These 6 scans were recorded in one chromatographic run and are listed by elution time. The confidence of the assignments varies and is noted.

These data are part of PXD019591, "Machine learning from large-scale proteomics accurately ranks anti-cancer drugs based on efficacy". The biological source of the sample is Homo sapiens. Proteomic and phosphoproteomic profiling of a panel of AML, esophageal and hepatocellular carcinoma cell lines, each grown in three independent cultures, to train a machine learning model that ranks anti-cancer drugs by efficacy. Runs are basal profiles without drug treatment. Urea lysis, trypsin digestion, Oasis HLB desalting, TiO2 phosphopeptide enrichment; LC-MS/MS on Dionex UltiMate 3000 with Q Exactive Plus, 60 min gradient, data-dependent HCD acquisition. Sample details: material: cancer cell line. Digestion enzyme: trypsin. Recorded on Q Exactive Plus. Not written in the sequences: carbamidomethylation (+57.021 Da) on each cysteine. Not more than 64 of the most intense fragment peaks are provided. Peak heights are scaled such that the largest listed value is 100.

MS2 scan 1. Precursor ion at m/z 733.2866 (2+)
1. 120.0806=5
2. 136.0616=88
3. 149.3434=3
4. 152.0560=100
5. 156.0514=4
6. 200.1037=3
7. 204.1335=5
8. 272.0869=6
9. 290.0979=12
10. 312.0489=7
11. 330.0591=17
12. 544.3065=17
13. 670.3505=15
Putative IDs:
1. SSDFTCGS(ph)PTAAGK, good, 85%
2. other, speculative, 15%
Share of listed intensity explained: 22% | Termini: one end was not made by the enzyme
Peaks accounted for:
544.31,y6
670.35,y8-H3PO4
290.10,b3
272.09,b3-H2O
204.13,y2
120.08,Imm-F
200.10,int. AAG

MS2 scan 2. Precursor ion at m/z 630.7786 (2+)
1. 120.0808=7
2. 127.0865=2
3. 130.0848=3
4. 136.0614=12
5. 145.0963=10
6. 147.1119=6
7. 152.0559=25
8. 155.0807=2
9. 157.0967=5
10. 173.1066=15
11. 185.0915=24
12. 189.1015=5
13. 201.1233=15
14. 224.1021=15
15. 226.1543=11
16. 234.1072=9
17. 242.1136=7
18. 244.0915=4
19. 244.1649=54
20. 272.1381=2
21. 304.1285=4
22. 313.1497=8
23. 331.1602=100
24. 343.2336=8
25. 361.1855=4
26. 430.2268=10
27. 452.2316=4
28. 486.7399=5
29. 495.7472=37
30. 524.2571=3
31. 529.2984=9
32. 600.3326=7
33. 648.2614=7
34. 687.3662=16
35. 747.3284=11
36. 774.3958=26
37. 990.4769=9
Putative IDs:
1. ATS(ph)FSSAGEVPK, good, 90%
2. AT(ph)SFSSAGEVPK, speculative, 5%
The site of the modification is ambiguous.
Share of listed intensity explained: 43%
Peaks accounted for (first sequence):
244.16,y2
495.75,y10-H3PO4++
774.40,y8
687.37,y7
226.15,y2-H2O
145.10,a2
529.30,y5
990.48,y10-H3PO4
343.23,y3
600.33,y6
120.08,Imm-F
242.11,b3-H3PO4
147.11,y1
452.23,y9-H2O++
130.08,y1-NH3
155.08,b2-H2O

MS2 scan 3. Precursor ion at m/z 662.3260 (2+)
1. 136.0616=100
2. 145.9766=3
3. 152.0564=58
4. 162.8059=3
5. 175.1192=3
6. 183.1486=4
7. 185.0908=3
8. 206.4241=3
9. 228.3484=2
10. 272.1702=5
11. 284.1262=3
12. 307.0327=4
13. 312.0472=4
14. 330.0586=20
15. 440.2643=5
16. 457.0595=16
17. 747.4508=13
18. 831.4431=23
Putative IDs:
1. PSPLPS(ph)PQPAPR, good, 90%
Share of listed intensity explained: 14% | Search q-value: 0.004
Peaks accounted for:
831.44,y8-H3PO4
440.26,y4
272.17,y2
185.09,b2
175.12,y1

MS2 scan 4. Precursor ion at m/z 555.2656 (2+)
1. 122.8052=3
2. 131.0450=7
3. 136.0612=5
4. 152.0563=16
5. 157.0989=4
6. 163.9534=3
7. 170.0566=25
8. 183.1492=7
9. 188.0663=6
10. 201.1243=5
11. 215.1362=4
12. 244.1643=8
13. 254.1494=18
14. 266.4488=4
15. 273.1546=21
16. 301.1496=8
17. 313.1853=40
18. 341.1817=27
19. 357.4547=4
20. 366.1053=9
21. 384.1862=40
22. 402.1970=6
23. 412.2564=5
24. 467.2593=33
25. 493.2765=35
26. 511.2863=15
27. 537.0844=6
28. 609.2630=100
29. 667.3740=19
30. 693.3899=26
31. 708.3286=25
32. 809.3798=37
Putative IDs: none found

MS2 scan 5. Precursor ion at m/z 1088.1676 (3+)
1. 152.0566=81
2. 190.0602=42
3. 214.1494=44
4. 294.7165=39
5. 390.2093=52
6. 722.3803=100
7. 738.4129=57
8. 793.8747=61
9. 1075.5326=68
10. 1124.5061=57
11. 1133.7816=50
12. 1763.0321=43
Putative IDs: no peptide assigned

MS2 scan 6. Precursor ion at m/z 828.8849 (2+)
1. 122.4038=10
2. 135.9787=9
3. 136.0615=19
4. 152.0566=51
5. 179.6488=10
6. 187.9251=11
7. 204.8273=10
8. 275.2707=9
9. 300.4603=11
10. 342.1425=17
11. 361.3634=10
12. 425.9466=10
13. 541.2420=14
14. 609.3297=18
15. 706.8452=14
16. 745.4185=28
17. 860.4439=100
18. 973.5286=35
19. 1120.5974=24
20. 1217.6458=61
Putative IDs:
1. S(ph)ASNPFLDDITQLR, tentative, 50%
2. SAS(ph)NPFLDDITQLR, tentative, 40%
The site of the modification is ambiguous.
Peaks accounted for (first sequence):
860.44,y7
1217.65,y10
973.53,y8
745.42,y6
1120.60,y9
609.33,y10++
342.14,b4-H3PO4